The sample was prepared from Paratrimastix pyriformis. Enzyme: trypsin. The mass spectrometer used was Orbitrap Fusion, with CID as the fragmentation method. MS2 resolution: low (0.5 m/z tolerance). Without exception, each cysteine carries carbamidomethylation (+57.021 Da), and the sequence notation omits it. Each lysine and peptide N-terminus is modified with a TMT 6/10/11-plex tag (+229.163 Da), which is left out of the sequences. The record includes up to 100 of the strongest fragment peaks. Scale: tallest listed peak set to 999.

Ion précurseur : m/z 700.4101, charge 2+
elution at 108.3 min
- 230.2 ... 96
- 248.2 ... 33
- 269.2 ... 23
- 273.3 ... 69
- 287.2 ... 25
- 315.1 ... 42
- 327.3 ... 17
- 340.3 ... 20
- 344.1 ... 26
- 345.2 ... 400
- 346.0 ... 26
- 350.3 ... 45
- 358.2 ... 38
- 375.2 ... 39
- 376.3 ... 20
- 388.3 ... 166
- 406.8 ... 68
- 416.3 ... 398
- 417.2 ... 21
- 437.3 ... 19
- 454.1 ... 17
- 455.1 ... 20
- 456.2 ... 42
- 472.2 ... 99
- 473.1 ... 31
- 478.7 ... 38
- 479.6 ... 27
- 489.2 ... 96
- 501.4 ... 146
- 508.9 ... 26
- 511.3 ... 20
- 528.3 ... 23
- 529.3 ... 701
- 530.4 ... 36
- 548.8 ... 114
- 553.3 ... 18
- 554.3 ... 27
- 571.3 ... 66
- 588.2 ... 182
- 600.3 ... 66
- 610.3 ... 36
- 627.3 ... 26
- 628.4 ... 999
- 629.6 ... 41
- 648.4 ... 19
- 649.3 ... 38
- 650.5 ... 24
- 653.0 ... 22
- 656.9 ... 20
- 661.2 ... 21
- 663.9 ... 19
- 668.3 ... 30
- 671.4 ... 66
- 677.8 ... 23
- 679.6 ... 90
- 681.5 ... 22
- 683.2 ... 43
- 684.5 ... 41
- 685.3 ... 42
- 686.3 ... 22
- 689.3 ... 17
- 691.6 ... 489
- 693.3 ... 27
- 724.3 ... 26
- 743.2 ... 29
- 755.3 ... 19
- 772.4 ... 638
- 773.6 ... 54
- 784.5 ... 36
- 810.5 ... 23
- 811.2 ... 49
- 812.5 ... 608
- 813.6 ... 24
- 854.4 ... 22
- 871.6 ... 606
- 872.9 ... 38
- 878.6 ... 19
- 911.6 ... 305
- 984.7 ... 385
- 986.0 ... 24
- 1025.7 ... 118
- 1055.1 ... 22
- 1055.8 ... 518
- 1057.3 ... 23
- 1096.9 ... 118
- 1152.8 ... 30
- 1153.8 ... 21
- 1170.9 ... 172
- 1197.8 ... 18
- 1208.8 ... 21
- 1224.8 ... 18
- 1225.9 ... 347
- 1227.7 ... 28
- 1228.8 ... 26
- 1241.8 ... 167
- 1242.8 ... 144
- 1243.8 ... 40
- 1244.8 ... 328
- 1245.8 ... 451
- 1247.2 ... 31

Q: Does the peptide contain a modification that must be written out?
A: No, nothing to report.

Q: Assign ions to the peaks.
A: 287.2 (y2-17); 345.2 (b1); 358.2 (y3-17); 375.2 (y3); 388.3 (a2); 416.3 (b2); 417.2 (b2 13C); 472.2 (y4-17); 473.1 (y4-17 13C); 489.2 (y4); 501.4 (a3); 511.3 (b3-18); 529.3 (b3); 530.4 (b3 13C); 588.2 (y5); 610.3 (b4-18); 628.4 (b4); 681.5 (b5-18); 684.5 (y6-17); 691.6 (parent-18^2+); 772.4 (y7); 773.6 (y7 13C); 812.5 (b6); 813.6 (b6 13C); 871.6 (y8); 911.6 (b7); 984.7 (y9); 1025.7 (b8); 1055.8 (y10); 1096.9 (b9); 1208.8 (b10-17); 1225.9 (b10)

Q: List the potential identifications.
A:
* DALVAIVNAER (0.99)

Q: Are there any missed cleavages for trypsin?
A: Zero.